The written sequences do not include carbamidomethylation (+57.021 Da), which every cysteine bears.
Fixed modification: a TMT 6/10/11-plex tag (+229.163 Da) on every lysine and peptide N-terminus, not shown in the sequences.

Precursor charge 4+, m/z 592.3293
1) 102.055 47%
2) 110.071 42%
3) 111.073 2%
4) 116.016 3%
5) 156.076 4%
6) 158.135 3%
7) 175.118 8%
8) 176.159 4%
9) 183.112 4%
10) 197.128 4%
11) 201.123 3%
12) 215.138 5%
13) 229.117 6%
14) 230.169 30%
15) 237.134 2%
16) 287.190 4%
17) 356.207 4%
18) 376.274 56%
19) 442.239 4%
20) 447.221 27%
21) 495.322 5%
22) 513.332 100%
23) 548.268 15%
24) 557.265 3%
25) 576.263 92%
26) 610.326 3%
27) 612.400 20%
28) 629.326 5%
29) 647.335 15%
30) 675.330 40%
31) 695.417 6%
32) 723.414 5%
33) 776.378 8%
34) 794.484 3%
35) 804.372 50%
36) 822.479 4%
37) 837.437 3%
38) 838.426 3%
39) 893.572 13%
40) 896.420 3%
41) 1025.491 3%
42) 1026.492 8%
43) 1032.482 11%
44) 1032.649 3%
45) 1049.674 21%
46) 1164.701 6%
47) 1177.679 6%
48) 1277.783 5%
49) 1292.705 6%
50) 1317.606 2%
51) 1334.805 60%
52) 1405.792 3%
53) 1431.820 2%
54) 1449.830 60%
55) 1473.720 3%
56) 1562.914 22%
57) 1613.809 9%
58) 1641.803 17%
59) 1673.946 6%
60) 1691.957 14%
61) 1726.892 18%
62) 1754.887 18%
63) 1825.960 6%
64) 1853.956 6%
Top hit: GCEVEIDGLDRPAIVHK (0.99)
PTMs: only the fixed ones | Theoretical neutral mass: 2365.2830 Da | Share of listed intensity explained: 90% | Cleavages seen: 15 of 16 | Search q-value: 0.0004 | Protein: 10-formyltetrahydrofolate dehydrogenase (NEMVEDRAFT_v1g200699, A7RQR3) | Position in protein: 262-278 | Organism: Nematostella vectensis | Stretches of unproven order: P12-A13
Labelled peaks: 513.332 -> y2 | 576.263 -> b3 | 1334.805 -> y10 | 1449.830 -> y11 | 376.274 -> y1 | 804.372 -> b5 | 102.055 -> immonium E | 110.071 -> immonium H | 675.330 -> b4 | 230.169 -> tag ion | 447.221 -> b2 | 1562.914 -> y12 | 1049.674 -> y7 | 612.400 -> y3 | 1726.892 -> a14 | 1754.887 -> b14 | 1641.803 -> b13 | 647.335 -> a4 | 548.268 -> a3 | 1691.957 -> y13 | 893.572 -> y6 | 1032.482 -> b7 | 1613.809 -> a13 | 776.378 -> a5 | 1853.956 -> b15 | 1825.960 -> a15 | 1164.701 -> y8 | 229.117 -> int(EV) | 1673.946 -> y13-H2O | 1277.783 -> y9 | 495.322 -> y2-H2O | 287.190 -> b1 | 442.239 -> int(GLDR) | 201.123 -> int(EV-CO) | 1473.720 -> b11 | 1032.649 -> y7-NH3 | 1317.606 -> b10 | 237.134 -> int(VH) | 1431.820 -> y11-H2O | 111.073 -> immonium H M+1

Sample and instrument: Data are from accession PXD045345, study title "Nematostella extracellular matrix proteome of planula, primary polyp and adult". organism=Nematostella vectensis. Experimental condition: material: decellularized mesoglea (extracellular matrix). Proteolytic enzyme: trypsin. The spectra were recorded on Q Exactive.